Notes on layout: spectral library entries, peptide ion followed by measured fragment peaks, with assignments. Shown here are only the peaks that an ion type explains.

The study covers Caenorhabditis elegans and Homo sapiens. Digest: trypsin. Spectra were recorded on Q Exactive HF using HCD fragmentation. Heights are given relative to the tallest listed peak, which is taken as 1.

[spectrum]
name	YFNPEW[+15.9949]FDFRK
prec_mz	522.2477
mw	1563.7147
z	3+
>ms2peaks
(120.081 0.70) "Imm-F", (129.102 0.14) "y1-H2O", (130.087 0.09) "y1-NH3", (136.076 1.00) "Imm-Y", (147.113 0.14) "y1", (159.092 0.08) "Imm-W"
(199.108 0.13) "int. PE-CO", (212.103 0.07) "int. NP", (227.103 0.15) "int. PE", (262.119 0.11) "int. FN", (283.144 0.26) "a2", (311.139 0.05) "b2"
(450.283 0.23) "y3", (565.315 0.07) "y4", (570.778 0.08) "y8²⁺", (712.380 0.10) "y5", (914.452 0.09) "y6"
How sure: very likely